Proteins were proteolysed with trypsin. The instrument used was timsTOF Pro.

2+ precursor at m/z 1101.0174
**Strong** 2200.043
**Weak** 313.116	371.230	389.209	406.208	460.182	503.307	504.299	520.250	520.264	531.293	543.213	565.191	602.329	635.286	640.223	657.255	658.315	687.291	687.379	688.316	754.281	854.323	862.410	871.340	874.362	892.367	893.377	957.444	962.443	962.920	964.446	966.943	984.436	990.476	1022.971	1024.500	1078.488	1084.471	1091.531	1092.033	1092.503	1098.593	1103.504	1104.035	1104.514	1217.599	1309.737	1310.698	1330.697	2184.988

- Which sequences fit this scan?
  YYDNTDVLLNQNIDNQMK
Match confidence: 99%

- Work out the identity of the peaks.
  406.21 → y3
520.25 → y4
635.29 → y5
862.41 → y7
990.48 → y8
1104.51 → y9
1217.60 → y10
1330.70 → y11
657.26 → b5
871.34 → b7
984.44 → b8
640.22 → b5-NH3
754.28 → b6-H2O
854.32 → b7-NH3
1092.50 → precursor-NH3++
Another precursor seems to contribute: GVITDSDGM[+15.9949]PLPGASVAVQGGQK/2 at m/z 1100.54, with b4 371.23, y7 687.38, b7 688.32, y12 1098.59